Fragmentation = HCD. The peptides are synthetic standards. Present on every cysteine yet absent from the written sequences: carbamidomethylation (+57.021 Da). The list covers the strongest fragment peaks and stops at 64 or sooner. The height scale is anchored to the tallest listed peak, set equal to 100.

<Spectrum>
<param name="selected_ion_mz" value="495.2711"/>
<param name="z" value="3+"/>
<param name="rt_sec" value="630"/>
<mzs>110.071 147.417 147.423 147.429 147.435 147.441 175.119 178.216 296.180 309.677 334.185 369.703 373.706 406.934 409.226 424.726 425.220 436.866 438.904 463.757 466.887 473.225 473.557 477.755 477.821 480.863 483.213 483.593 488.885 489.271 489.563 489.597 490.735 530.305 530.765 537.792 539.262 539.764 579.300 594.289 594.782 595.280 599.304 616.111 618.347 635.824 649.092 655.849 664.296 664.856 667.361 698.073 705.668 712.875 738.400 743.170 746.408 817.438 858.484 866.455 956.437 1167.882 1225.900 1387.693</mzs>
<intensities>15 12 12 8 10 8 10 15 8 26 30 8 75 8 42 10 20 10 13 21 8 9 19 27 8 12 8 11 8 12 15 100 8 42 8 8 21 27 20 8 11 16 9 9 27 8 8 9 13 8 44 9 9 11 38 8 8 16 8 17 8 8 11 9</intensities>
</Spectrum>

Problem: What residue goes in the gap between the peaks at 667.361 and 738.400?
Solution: The step is 71.039; alanine (A) has residue mass 71.037 and matches it.

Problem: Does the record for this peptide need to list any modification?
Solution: None to report.

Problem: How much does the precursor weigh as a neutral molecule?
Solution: (m/z − 1.00728) × 3 = 1482.791 Da.

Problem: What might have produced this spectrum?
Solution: RAVPGHQAHGANLR [0.99]

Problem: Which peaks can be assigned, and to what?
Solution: 110.071 = imm H, 175.119 = y1, 309.677 = b6^2+, 334.185 = y6^2+, 369.703 = y7^2+, 373.706 = b7^2+, 409.226 = b8^2+, 425.220 = y8-17^2+, 477.755 = b9^2+, 489.271 = precursor-18^3+, 489.597 = precursor-17^3+, 530.305 = y5, 579.300 = y11^2+, 618.347 = b6, 667.361 = y6, 738.400 = y7, 746.408 = b7, 817.438 = b8, 866.455 = y8

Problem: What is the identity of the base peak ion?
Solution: It is precursor-17^3+ at m/z 489.597: the whole peptide after loss of ammonia.